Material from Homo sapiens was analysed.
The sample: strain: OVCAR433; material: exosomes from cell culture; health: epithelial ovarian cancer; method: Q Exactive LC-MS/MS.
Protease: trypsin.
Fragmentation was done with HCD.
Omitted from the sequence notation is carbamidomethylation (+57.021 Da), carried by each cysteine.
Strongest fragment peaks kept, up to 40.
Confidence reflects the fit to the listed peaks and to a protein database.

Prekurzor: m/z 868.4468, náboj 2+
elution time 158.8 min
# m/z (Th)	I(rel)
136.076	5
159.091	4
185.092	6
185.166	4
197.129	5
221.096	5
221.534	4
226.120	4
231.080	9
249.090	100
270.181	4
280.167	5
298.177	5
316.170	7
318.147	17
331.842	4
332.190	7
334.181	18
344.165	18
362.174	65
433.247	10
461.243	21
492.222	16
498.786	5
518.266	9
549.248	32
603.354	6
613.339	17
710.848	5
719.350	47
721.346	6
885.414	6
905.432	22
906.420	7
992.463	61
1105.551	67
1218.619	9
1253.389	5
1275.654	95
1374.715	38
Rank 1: M[+15.9949]TLVGIISWGLGCGQK
Probability: 99%
Chemical formula: C76H126N20O22S2; Calculated monoisotopic mass: 1734.8797 Da; Mass error: -0.4 ppm; Protein's organism: Homo sapiens; Neutral mass: 1734.879 Da
Peak assignments:
159.091	immonium W
185.092	b2-CH4SO+
221.096	a2+
231.080	b2-H2O+
249.090	b2+
270.181	internal LVG
298.177	b3-CH4SO+
332.190	y3+
334.181	a3+
344.165	b3-H2O+
362.174	b3+
433.247	a4+
461.243	b4+
492.222	y4+
518.266	b5+
549.248	y5+
613.339	b6-H2O+
719.350	y7+
905.432	y8+
992.463	y9+
1105.551	y10+
1218.619	y11+
1275.654	y12+
1374.715	y13+